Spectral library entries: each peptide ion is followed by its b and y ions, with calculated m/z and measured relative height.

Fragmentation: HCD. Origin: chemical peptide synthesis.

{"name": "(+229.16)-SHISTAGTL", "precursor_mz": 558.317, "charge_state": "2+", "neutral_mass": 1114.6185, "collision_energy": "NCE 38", "ms2": {"454.261": [100, "b2"], "327.692": [49, "b4++"], "567.345": [49, "b3"], "378.216": [26, "b5++"], "442.245": [25, "b7++"], "654.377": [23, "b4"], "233.150": [18, "y2"], "132.102": [14, "y1"], "883.484": [14, "b7"], "413.735": [13, "b6++"], "755.425": [13, "b5"], "826.462": [13, "b6"], "317.202": [7, "b1"], "492.769": [5, "b8++"], "290.171": [2, "y3"]}}

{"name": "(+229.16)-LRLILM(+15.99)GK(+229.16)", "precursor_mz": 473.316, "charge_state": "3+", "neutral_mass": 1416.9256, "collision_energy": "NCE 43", "ms2": {"433.297": [100, "y2"], "250.181": [65, "b2++"], "376.276": [25, "y1"], "306.723": [21, "b3++"], "363.265": [21, "b4++"], "499.355": [21, "b2"], "343.254": [17, "b1"], "419.807": [11, "b5++"], "725.523": [8, "b4"], "580.333": [7, "y3"], "612.439": [6, "b3"], "838.608": [6, "b5"], "693.417": [3, "y4"], "290.670": [1, "y3++"]}}

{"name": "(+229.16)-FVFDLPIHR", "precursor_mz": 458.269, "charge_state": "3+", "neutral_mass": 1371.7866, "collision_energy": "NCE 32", "ms2": {"738.402": [100, "b4"], "522.315": [70, "y4"], "476.307": [27, "b2"], "261.661": [24, "y4++"], "425.262": [15, "y3"], "175.119": [13, "y1"], "312.178": [13, "y2"], "623.375": [10, "b3"], "377.239": [9, "b1"], "851.486": [8, "b5"], "635.399": [4, "y5"], "750.426": [4, "y6"], "318.203": [3, "y5++"], "897.494": [1, "y7"]}}